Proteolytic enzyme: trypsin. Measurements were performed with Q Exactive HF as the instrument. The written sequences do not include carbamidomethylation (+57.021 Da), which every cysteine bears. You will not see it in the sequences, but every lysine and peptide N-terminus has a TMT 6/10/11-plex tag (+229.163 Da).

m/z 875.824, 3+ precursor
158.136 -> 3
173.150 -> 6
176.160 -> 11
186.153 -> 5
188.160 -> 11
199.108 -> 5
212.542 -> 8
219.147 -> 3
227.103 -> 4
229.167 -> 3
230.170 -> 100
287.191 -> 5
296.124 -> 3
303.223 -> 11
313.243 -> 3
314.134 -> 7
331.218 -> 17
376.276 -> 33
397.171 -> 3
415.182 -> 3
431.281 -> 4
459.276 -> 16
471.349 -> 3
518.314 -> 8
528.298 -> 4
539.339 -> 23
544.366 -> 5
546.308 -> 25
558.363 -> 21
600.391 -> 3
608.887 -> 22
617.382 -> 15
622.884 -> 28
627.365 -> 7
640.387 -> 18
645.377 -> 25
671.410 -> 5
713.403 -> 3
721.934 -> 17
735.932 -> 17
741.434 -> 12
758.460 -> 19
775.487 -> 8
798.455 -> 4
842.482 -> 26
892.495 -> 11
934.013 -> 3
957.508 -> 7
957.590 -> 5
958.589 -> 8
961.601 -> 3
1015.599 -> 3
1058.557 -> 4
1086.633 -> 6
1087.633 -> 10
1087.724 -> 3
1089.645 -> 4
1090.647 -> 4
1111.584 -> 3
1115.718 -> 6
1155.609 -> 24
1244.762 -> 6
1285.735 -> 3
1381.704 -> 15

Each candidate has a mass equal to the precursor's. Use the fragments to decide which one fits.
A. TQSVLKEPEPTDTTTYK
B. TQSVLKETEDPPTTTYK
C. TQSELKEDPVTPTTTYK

The answer is A.

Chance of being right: 0.99
Matched peaks:
376.276  y1
539.339  y2
640.387  y3
741.434  y4
842.482  y5
957.508  y6
1058.557  y7
1155.609  y8
1381.704  y10
331.218  b1
459.276  b2
546.308  b3
645.377  b4
758.460  b5
1115.718  b6
558.363  b6^2
1244.762  b7
622.884  b7^2
671.410  b8^2
735.932  b9^2
892.495  b12^2
528.298  b3-H2O
627.365  b4-H2O
934.013  b13-H2O^2
303.223  a1
431.281  a2
518.314  a3
617.382  a4
1087.724  a6
199.108  int PT
227.103  int EP
296.124  int PTD-H2O
314.134  int PTD
415.182  int PTDT
471.349  int LK
600.391  int LKE
713.403  int KEPE
230.170  whole tag